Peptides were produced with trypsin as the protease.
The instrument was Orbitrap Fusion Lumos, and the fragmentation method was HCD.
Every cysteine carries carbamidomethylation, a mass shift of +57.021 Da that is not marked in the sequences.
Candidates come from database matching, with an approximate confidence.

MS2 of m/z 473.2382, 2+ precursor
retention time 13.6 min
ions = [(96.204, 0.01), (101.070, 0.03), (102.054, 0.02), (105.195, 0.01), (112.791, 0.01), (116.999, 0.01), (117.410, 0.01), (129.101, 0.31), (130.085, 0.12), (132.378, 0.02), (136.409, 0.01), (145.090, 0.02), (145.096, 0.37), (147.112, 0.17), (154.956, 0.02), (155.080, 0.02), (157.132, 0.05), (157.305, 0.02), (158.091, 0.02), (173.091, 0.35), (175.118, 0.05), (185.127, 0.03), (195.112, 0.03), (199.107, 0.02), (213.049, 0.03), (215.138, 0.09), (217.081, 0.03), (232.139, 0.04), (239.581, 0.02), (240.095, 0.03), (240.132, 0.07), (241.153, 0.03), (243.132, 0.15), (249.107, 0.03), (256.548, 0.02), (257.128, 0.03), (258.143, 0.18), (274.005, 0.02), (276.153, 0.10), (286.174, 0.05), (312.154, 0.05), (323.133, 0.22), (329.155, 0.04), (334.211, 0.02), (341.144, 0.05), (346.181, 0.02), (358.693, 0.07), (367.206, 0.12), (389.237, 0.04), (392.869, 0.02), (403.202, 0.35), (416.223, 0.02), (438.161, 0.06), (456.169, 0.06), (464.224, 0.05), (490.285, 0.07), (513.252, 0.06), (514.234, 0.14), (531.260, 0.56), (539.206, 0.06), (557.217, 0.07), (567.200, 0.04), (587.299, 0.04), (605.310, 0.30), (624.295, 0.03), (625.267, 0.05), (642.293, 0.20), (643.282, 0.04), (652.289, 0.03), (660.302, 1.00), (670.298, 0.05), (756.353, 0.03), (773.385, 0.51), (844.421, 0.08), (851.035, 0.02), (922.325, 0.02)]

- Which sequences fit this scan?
  TAIEQGNGR [99%]

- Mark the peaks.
  - 175.118: y1
- 232.139: y2
- 346.181: y3
- 403.202: y4
- 531.260: y5
- 660.302: y6
- 773.385: y7
- 844.421: y8
- 173.091: b2
- 286.174: b3
- 158.091: y1-NH3
- 329.155: y3-NH3
- 514.234: y5-NH3
- 642.293: y6-H2O
- 643.282: y6-NH3
- 756.353: y7-NH3
- 155.080: b2-H2O
- 145.096: a2
- 157.132: internal-AI-CO
- 185.127: internal-AI
- 215.138: internal-IE-CO
- 243.132: internal-IE
- 101.070: imm. Q
- 102.054: imm. E

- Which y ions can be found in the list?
  y1, y2, y3, y4, y5, y6, y7 and y8.